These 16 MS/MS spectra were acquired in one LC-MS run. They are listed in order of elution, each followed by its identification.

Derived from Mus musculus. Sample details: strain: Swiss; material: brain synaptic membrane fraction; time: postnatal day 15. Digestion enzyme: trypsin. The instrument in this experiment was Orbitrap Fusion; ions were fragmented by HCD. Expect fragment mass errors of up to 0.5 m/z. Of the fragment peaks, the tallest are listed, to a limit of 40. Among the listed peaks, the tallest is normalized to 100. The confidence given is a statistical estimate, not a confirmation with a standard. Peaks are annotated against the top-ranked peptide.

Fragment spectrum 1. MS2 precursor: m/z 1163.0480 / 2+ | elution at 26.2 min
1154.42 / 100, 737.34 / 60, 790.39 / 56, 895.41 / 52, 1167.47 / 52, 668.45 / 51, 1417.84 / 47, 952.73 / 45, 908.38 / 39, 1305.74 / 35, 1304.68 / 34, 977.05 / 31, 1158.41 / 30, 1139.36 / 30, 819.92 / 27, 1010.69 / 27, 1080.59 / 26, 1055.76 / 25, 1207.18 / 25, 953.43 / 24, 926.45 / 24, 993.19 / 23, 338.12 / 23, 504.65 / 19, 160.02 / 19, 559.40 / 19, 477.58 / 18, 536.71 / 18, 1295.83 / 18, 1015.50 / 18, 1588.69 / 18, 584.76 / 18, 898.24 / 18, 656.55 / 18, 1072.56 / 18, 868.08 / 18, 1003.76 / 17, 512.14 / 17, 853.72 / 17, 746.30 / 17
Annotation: 1154.42: precursor-H2O++, 737.34: y6, 1167.47: y10, 1417.84: y12, 952.73: y8, 908.38: b11, 1305.74: y11 13C, 1304.68: y11, 1158.41: b13, 1080.59: y9, 1055.76: y20++, 338.12: y2, 1588.69: b17
Plausible peptides:
* SGAASTGGGVYLHSQSQPSSQYR (90%)
Explained intensity: 45%

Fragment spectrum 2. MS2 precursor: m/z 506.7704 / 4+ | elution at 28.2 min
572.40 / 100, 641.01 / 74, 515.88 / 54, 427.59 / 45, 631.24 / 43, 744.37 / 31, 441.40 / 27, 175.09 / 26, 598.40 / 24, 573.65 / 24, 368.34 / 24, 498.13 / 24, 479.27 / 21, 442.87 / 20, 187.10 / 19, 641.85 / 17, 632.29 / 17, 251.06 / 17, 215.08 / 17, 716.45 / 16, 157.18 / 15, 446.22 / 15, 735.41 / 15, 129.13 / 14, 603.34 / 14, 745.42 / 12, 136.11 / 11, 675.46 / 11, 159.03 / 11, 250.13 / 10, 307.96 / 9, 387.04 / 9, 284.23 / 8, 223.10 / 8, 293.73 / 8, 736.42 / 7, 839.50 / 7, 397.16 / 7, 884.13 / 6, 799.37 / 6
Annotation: 572.40: y10++, 641.01: y11++, 515.88: y9++, 427.59: y11+++, 631.24: b6, 744.37: b7, 441.40: b8++ or y4-NH3, 175.09: y1, 498.13: b9++, 632.29: b6 13C, 157.18: y1-H2O or b3-H2O++, 446.22: b4, 745.42: b7 13C
Plausible peptides:
* SRSDNALHLASEREVIAR (90%)
Explained intensity: 57%

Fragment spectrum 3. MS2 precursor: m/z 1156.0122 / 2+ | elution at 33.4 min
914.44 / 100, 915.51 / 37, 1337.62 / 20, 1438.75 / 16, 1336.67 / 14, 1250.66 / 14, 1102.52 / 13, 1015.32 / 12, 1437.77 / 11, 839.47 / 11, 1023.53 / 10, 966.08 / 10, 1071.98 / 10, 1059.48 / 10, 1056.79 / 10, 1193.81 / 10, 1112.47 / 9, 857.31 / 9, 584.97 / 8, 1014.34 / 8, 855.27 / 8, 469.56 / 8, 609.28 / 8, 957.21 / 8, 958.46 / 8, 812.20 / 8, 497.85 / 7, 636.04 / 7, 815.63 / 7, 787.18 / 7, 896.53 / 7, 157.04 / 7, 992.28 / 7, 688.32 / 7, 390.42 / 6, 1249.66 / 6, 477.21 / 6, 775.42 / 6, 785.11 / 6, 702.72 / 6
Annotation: 914.44: y8, 915.51: y8 13C, 1336.67: y12, 1102.52: y10, 1015.32: y9, 1437.77: y13, 857.31: b9-NH3, 896.53: y8-H2O, 157.04: y1-H2O, 688.32: b7, 1249.66: y11, 477.21: y4, 775.42: b8
Plausible peptides:
* NNGSNNSSVTSFSTPPQDSSQR (90%)
Explained intensity: 49%

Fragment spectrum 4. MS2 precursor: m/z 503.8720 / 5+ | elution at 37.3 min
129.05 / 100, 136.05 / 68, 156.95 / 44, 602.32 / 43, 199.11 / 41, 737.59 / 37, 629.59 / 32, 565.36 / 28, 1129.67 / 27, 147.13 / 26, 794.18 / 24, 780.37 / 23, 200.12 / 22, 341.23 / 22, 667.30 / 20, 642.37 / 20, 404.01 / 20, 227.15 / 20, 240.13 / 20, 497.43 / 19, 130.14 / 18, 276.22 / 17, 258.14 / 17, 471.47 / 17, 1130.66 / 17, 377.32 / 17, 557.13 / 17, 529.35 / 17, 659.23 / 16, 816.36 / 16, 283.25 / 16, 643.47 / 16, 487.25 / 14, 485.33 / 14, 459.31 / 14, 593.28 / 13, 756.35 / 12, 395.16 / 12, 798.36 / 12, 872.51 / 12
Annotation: 129.05: y1-H2O, 602.32: y5, 737.59: y13++, 629.59: y11++, 565.36: b10++ or y10++, 1129.67: y10 or b10, 147.13: y1, 794.18: y14++, 276.22: y2, 258.14: y2-H2O, 529.35: a5, 816.36: b7, 485.33: y4-H2O
Plausible peptides:
* IEKEGMQLISEKPETEAVVKEK (99%)
Explained intensity: 42%

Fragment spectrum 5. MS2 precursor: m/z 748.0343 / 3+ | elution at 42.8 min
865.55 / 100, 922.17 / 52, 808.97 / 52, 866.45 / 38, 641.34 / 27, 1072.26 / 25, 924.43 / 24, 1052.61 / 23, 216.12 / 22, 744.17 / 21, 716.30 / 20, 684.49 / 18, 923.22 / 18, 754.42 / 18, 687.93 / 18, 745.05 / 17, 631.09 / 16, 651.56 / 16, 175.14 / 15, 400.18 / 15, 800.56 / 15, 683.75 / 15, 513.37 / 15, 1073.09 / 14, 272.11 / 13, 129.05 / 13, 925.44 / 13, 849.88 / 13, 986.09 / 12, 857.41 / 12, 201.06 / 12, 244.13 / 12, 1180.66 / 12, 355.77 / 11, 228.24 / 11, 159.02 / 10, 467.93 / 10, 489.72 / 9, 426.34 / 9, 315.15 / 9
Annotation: 865.55: y15++, 922.17: y16++, 808.97: y14++, 1072.26: y19++, 744.17: y13++, 687.93: y12++, 631.09: y11++, 175.14: y1, 400.18: b4, 513.37: b5, 272.11: b3, 129.05: a2, 986.09: y17++, 244.13: a3, 228.24: y2-H2O
Plausible peptides:
* VGDQIIEINGESTRDMTHAR (90%)
Explained intensity: 49%

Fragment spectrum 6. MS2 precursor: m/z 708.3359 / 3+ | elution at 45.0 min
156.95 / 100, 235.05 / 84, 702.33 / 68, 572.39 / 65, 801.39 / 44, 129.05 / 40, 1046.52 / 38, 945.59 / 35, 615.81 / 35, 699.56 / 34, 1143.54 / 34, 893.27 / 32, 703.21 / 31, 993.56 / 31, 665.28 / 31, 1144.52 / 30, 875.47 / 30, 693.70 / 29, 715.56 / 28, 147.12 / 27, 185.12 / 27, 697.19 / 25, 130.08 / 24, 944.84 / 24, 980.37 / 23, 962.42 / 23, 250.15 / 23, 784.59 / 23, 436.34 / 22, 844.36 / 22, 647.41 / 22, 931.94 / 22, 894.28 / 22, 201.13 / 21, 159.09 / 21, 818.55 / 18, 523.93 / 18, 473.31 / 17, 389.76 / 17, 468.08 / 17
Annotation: 235.05: b2, 702.33: precursor-H2O+++, 572.39: y10++, 801.39: y6, 129.05: y1-H2O, 1046.52: y9, 615.81: y11++, 1143.54: y10, 993.56: y18++, 665.28: b6, 1144.52: y10 13C, 875.47: b8-H2O, 147.12: y1, 944.84: y17++, 962.42: b9-H2O, 250.15: y2, 436.34: y3, 844.36: b16++, 647.41: b6-H2O or y5-NH3, 159.09: imm. W, 523.93: y9++, 473.31: y8++, 389.76: b7++
Plausible peptides:
* HPSIETLDSPTGSHVEWCK (99%)
Explained intensity: 60%

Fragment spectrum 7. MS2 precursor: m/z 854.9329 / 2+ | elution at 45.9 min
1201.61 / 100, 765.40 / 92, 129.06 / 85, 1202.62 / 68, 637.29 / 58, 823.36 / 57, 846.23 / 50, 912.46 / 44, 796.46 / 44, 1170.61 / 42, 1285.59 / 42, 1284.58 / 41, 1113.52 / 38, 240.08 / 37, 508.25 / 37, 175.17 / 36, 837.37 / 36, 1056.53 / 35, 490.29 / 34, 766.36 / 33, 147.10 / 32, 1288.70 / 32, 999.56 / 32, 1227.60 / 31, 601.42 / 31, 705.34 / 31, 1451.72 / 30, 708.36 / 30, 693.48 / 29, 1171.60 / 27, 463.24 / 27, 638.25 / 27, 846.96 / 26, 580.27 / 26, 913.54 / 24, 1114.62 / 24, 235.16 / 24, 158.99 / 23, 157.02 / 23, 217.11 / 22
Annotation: 1201.61: y11, 129.06: y1-H2O, 1202.62: y11 13C, 846.23: precursor-H2O++, 240.08: b2-H2O, 508.25: b4, 490.29: b4-H2O, 147.10: y1, 1288.70: y12, 601.42: y11++, 705.34: y6, 1451.72: y13, 463.24: y4
Plausible peptides:
* KEYSPSALQLENMAK (90%)
Explained intensity: 38%

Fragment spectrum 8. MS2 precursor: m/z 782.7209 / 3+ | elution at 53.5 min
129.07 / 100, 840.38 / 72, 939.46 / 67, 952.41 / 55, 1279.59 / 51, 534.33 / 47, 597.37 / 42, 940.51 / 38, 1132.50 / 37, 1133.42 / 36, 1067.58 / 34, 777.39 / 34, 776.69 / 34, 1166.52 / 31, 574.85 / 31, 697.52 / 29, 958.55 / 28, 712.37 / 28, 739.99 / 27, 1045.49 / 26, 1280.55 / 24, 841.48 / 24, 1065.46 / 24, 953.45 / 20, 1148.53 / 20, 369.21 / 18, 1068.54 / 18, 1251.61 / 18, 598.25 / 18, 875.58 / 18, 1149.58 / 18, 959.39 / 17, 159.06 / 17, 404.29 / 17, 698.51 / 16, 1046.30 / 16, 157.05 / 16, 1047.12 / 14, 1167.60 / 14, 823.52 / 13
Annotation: 840.38: y8, 939.46: y9, 952.41: b7, 1279.59: b10, 534.33: y10++, 597.37: y6, 940.51: y9 13C, 1067.58: y10, 776.69: precursor-H2O+++, 1166.52: b9, 712.37: y7, 739.99: y19+++, 1280.55: b10 13C, 841.48: y8 13C, 1065.46: b8, 953.45: b7 13C, 1148.53: b9-H2O, 369.21: y3, 1068.54: y10 13C, 1251.61: a10, 598.25: y6 13C, 875.58: b14++, 1149.58: b9-H2O 13C, 159.06: imm. W, 157.05: y1-H2O, 1167.60: b9 13C
Plausible peptides:
* ERWDSYDLTIKVQDGGNPPR (90%)
Explained intensity: 66%

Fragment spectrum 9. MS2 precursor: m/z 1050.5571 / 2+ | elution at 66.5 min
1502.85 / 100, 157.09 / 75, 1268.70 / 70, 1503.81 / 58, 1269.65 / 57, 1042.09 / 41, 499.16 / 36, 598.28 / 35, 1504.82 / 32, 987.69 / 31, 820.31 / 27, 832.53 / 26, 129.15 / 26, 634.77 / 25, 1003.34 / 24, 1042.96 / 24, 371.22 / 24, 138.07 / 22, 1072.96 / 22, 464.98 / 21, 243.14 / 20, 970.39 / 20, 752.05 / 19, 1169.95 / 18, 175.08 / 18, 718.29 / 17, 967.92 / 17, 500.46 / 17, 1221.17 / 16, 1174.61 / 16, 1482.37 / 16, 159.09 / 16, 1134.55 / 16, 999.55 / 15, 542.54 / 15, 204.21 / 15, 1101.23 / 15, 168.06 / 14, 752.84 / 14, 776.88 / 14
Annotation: 1502.85: y14, 157.09: y1-H2O, 1268.70: y12, 1503.81: y14 13C, 1269.65: y12 13C, 499.16: b4, 598.28: b5, 987.69: y9, 832.53: b7, 634.77: y12++, 371.22: b3, 243.14: b2, 752.05: y14++, 175.08: y1, 159.09: imm. W
Plausible peptides:
* NQQQVPHPAISGNIWAALR (90%)
Explained intensity: 55%

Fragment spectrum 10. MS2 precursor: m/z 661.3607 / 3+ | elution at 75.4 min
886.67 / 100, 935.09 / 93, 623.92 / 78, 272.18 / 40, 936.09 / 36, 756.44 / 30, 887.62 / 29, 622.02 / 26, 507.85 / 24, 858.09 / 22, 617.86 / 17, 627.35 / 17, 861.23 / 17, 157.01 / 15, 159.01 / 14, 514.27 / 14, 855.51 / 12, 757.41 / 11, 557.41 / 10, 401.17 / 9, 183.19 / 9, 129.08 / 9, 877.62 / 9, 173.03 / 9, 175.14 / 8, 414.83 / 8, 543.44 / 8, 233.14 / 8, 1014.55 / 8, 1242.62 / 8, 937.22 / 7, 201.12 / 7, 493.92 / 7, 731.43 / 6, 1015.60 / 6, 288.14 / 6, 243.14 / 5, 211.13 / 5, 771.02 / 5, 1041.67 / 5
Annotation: 886.67: y15++, 935.09: y16++, 623.92: y16+++, 272.18: y2, 756.44: y6, 858.09: y14++, 627.35: y5, 159.01: imm. W, 514.27: y4, 855.51: y7, 757.41: y6 13C, 401.17: y3, 183.19: a2, 877.62: y15-H2O++, 175.14: y1, 201.12: y3++, 211.13: b2, 771.02: y12++, 1041.67: y8
Plausible peptides:
* IPGSSTRLEWVEIIEPR (99%)
Explained intensity: 65%

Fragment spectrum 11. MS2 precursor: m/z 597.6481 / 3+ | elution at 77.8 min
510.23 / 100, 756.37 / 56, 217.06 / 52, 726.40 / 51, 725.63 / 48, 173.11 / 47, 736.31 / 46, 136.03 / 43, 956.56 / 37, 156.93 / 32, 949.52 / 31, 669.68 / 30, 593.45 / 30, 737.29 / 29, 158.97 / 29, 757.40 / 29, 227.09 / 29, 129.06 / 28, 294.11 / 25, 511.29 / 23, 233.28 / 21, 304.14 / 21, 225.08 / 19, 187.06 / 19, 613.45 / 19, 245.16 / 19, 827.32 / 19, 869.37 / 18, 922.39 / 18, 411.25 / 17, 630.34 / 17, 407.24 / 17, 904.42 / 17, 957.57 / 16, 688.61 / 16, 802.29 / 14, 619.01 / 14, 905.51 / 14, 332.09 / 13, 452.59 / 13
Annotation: 510.23: b5, 756.37: y6, 736.31: b7, 136.03: imm. Y, 956.56: y8, 593.45: y5, 757.40: y6 13C, 129.06: y1-H2O, 294.11: y2, 511.29: b5 13C, 304.14: b6++, 225.08: b2, 869.37: y7, 922.39: b9, 411.25: b4, 407.24: y3, 904.42: b9-H2O, 957.57: y8 13C
Plausible peptides:
* SHGEVPEVSIYSVIFK (99%)
Explained intensity: 49%

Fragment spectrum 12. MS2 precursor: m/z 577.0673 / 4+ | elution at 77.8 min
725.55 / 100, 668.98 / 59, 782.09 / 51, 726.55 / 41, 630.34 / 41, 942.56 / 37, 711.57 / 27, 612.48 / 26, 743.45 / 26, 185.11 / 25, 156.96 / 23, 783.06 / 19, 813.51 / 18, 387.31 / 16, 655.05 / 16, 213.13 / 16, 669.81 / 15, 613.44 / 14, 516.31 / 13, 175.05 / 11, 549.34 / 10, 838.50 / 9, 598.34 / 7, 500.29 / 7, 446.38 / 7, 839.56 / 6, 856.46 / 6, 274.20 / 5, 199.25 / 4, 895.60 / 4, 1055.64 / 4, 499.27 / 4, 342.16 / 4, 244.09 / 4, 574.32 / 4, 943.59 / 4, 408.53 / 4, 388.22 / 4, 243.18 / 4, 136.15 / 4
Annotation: 725.55: b13++, 668.98: b12++, 782.09: b14++, 630.34: y5, 612.48: b11++, 743.45: y6, 387.31: y3, 516.31: y4, 175.05: y1, 838.50: b15++ or y7-H2O, 856.46: y7, 274.20: y2, 895.60: b16++, 499.27: y4-NH3, 574.32: b5, 388.22: y3 13C
Plausible peptides:
* GMNRDDRIHGALLILNELVR (99%)
Explained intensity: 54%

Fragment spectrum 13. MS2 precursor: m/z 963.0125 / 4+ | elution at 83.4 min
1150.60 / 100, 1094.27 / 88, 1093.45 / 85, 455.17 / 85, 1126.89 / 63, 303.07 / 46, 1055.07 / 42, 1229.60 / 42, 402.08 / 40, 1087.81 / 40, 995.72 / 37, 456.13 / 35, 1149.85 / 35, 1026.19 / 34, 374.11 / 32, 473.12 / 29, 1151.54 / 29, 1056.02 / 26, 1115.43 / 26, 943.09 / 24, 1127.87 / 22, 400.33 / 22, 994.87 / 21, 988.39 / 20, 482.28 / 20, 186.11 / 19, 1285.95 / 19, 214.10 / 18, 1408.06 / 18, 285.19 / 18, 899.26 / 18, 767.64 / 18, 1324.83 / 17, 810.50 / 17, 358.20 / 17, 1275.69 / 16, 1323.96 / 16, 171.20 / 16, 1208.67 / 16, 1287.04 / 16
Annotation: 1093.45: y32+++, 455.17: y4, 303.07: b3, 1055.07: y31+++, 1229.60: y24++, 402.08: b4, 456.13: y4 13C, 1149.85: y34+++ or b24-H2O++, 1026.19: y30+++, 374.11: a4, 473.12: b5, 1115.43: y21++ or b23++, 994.87: y19++, 482.28: y9++, 1285.95: y25++, 1408.06: y27++, 810.50: b17++, 358.20: y3
Plausible peptides:
* STNVAVDSGGFDELGGLLKPTVASQNQSLPVAKLPPNK (90%)
Explained intensity: 49%

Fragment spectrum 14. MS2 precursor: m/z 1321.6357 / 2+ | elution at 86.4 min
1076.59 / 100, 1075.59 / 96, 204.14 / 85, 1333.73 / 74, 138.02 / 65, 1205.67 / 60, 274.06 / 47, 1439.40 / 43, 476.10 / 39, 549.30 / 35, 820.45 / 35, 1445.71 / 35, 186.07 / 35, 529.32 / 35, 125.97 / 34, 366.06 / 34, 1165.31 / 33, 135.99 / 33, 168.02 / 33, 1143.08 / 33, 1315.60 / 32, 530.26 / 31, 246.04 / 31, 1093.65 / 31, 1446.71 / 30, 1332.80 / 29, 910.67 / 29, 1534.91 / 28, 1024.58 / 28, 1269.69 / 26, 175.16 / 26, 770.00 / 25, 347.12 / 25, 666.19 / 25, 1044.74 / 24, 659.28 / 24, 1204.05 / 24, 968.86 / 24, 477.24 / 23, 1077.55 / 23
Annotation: 1075.59: y11, 476.10: b4, 549.30: y5, 820.45: y8, 1445.71: y14, 246.04: y2, 1446.71: y14 13C, 1332.80: y13, 910.67: y18++, 175.16: y1, 347.12: b3
Plausible peptides:
* SQMEFSISSLSIQEPSAATVTSDAR (90%)
Explained intensity: 27%

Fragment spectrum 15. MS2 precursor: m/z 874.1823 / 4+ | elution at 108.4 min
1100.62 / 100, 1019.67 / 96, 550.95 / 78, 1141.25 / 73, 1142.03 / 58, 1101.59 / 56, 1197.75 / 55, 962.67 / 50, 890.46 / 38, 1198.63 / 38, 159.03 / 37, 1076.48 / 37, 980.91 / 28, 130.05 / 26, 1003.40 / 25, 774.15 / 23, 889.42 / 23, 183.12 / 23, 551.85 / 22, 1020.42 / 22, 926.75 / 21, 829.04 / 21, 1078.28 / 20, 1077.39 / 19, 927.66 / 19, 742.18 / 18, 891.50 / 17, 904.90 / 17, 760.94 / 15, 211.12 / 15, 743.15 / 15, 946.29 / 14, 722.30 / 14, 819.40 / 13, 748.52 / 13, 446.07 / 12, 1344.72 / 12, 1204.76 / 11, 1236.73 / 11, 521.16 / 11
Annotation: 1100.62: y10, 1019.67: b17++, 550.95: y10++, 1141.25: b19++, 1101.59: y10 13C, 1197.75: b20++, 962.67: b16++, 890.46: y8, 159.03: imm. W, 130.05: y1-NH3, 1003.40: y9, 926.75: b15++, 829.04: b13++, 1078.28: y28+++, 742.18: b18+++, 891.50: y8 13C, 819.40: y7, 748.52: y6, 446.07: y8++, 521.16: y4
Plausible peptides:
* DFRDYLMSTHFWGPVANWGLPIAAINDMKK (90%)
Explained intensity: 64%

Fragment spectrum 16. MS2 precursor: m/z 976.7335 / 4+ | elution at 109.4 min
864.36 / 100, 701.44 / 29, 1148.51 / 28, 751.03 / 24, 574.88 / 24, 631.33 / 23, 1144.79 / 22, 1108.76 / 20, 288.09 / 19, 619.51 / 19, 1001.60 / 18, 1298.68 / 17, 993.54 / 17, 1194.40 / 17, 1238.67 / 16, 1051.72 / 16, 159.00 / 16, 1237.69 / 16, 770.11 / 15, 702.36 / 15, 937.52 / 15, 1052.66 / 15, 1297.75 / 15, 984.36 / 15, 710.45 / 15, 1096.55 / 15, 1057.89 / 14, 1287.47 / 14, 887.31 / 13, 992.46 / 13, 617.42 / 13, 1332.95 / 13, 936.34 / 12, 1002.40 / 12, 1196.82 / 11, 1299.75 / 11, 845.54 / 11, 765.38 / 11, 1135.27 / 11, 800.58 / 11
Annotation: 1148.51: b9, 574.88: b9++, 631.33: b10++, 1108.76: y19++, 288.09: y2, 619.51: y10++, 1001.60: y17++, 993.54: y8, 1237.69: y10, 770.11: y13++, 937.52: y16++, 710.45: b12++, 887.31: b7-H2O or y15++, 992.46: y17-H2O++, 765.38: y6, 1135.27: y20-H2O++
Plausible peptides:
* VENHYDFQDIASVVALTQTYATAEPFIDAKYDIR (90%)
Explained intensity: 38%